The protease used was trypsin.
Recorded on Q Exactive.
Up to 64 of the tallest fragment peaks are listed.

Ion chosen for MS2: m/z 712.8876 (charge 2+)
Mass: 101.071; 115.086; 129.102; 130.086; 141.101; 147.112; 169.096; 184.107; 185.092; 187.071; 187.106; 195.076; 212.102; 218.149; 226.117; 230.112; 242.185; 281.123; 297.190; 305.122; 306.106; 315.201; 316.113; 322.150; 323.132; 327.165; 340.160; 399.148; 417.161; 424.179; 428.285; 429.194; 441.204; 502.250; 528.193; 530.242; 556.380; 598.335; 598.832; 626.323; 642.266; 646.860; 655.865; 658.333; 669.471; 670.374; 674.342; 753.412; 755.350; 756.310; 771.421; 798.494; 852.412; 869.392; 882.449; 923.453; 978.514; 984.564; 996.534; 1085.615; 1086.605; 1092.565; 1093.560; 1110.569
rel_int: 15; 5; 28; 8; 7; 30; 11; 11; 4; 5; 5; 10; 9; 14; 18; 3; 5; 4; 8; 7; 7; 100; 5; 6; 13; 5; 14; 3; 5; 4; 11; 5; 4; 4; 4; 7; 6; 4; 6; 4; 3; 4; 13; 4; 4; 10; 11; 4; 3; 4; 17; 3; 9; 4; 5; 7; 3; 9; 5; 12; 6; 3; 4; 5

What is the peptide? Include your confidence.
{"NPQTGEEIKIPAK": "very strong"}

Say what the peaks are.
101.071 [Imm-Q]; 129.102 [y1-H2O]; 130.086 [y1-NH3]; 141.101 [internal PA-CO]; 147.112 [y1]; 169.096 [internal PA]; 184.107 [a2]; 187.071 [internal GE]; 195.076 [b2-NH3]; 212.102 [b2]; 218.149 [y2]; 226.117 [internal PQ]; 230.112 [internal QT]; 242.185 [internal IK]; 297.190 [y3-H2O]; 315.201 [y3]; 316.113 [internal GEE]; 322.150 [b3-H2O]; 323.132 [b3-NH3]; 327.165 [internal PQT]; 340.160 [b3]; 417.161 [internal TGEE]; 424.179 [b4-NH3]; 428.285 [y4]; 429.194 [internal GEEI]; 441.204 [b4]; 556.380 [y5]; 598.335 [y11-H2O++]; 598.832 [y11-NH3++]; 642.266 [internal PQTGEE]; 646.860 [y12-H2O++]; 655.865 [y12++]; 756.310 [b7]; 869.392 [b8]; 984.564 [y9]; 1085.615 [y10]; 1092.565 [b10-H2O]; 1093.560 [b10-H2O 13C]; 1110.569 [b10]
Further peaks fit a co-eluting peptide: RPTSPSPEAPTGNTAPVESSR, charge 3, m/z 713.35; its peaks: 626.323 [b6]; 674.342 [y6]; 852.412 [b8]; 923.453 [b9]